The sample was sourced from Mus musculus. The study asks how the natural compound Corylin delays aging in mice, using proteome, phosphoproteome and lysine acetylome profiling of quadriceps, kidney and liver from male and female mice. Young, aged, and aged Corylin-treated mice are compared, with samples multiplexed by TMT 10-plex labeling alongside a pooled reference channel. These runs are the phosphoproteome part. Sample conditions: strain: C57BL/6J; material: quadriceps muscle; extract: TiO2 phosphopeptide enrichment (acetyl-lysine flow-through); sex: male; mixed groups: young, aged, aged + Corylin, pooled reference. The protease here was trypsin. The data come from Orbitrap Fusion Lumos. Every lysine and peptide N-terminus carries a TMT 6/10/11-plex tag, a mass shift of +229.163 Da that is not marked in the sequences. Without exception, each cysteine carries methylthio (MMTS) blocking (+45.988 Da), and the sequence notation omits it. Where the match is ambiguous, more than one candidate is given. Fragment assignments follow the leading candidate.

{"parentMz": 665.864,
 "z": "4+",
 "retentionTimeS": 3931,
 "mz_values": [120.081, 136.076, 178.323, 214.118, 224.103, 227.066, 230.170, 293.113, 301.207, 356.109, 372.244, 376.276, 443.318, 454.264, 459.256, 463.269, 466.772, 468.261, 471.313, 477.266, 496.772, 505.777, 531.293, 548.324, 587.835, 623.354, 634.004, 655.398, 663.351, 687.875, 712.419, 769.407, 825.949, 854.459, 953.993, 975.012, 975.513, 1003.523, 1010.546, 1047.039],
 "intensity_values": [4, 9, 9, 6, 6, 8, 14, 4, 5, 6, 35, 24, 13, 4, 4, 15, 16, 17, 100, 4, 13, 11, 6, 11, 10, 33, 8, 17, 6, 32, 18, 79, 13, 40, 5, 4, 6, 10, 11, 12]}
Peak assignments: 376.276: y1, 548.324: y3, 663.351: y4, 466.772: y6(2+), 531.293: y7(2+), 587.835: y8(2+), 623.354: y9(2+), 687.875: y10(2+), 769.407: y11(2+), 825.949: y12(2+), 854.459: y13(2+), 975.012: y16(2+), 1003.523: y17(2+), 1047.039: y18(2+), 301.207: b1, 372.244: b2, 471.313: b3, 655.398: b5, 712.419: b6, 1010.546: b10, 443.318: a3, 293.113: internal YE, 136.076: Imm-Y, 230.170: tag ion, 975.513: y16(2+)+i
Best candidate: AAVPSGAS(-18.01)TGIYEALELRDGDK
Est. probability: 0.60
Runners-up: AAVPSGAST(-18.01)GIYEALELRDGDK - 0.30
The site of the modification is ambiguous.